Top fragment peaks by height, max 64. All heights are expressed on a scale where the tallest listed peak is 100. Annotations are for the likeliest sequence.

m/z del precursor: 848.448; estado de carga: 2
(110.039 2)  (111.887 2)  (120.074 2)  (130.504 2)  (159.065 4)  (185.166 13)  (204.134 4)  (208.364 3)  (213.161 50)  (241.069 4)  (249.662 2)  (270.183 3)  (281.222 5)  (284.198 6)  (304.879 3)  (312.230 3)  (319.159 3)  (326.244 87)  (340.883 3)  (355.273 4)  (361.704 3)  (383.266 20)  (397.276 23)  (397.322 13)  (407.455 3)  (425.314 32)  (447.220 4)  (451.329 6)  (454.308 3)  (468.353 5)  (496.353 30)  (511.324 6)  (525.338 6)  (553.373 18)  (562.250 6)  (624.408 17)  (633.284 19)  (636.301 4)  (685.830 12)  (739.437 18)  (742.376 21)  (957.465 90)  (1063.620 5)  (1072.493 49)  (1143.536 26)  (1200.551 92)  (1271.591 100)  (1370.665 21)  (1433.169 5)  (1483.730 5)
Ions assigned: y2 = 204.134, y3 = 319.159, y4 = 447.220, y5 = 562.250, y6 = 633.284, y9 = 957.465, y10 = 1072.493, y11 = 1143.536, y12 = 1200.551, y13 = 1271.591, y13^2+ = 636.301, y14 = 1370.665, y14^2+ = 685.830, y15 = 1483.730, y15^2+ = 742.376, b2 = 213.161, b3 = 326.244, b4 = 425.314, b5 = 496.353, b6 = 553.373, b7 = 624.408, b8 = 739.437, b11 = 1063.620, a2 = 185.166, a4 = 397.322, a5 = 468.353, int(LVA) = 284.198
Best hit: VLLVAGADPNIADQDGK, 0.99
Formula: C73H122N20O26
Backbone bonds with an ion: 12 of 16
Measured neutral mass: 1694.881 Da
Order taken from the database: V1-L2, P9-I11, G16-K17

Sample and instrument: Sample from Homo sapiens. Method used for fragmentation: HCD.